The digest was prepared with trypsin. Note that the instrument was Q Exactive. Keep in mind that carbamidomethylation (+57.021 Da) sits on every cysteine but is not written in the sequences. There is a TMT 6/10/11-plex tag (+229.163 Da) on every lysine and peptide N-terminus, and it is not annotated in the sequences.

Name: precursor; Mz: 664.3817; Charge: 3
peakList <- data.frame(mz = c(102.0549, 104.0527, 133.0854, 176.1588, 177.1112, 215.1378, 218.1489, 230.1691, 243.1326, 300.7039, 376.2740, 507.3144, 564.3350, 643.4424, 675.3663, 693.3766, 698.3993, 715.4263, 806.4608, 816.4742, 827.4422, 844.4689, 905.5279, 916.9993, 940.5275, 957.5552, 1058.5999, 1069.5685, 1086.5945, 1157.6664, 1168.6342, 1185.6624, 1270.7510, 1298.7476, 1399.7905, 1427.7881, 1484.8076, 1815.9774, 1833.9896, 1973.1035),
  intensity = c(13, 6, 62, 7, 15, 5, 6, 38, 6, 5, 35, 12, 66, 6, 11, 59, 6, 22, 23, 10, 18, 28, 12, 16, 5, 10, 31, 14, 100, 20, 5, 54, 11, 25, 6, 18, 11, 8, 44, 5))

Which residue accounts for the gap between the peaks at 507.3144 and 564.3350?
The interval measures 57.0206 and matches glycine (G), residue mass 57.0215.

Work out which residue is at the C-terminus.
Lysine, i.e. K.

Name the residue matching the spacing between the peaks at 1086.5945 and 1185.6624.
A residue mass of 99.0684, that of valine (V), matches the observed gap of 99.0679.

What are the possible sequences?
  TLRDELEVIEGMK	very high

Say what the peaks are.
1086.59 b7, 564.34 y3, 693.38 y4, 1185.66 b8, 230.17 tag ion, 376.27 y1, 1058.60 a7, 844.47 b5, 1298.75 b9, 806.46 y5, 715.43 b4, 1157.67 a8, 1427.79 b10, 827.44 b5-NH3, 1069.57 b7-NH3, 102.05 imm E, 507.31 y2, 905.53 y6, 1270.75 a9, 1484.81 b11, 675.37 y4-H2O, 957.56 b6, 816.47 a5, 243.13 int(EL), 104.05 imm M, 698.40 b4-NH3, 1399.79 a10, 215.14 int(EL-CO), 940.53 b6-NH3, 300.70 b3^2+, 1168.63 b8-NH3

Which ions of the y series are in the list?
y1, y2, y3, y4, y5 and y6.

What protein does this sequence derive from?
Heat shock protein 60 (NEMVEDRAFT_v1g178049, A7RHS7), residues 216 to 228.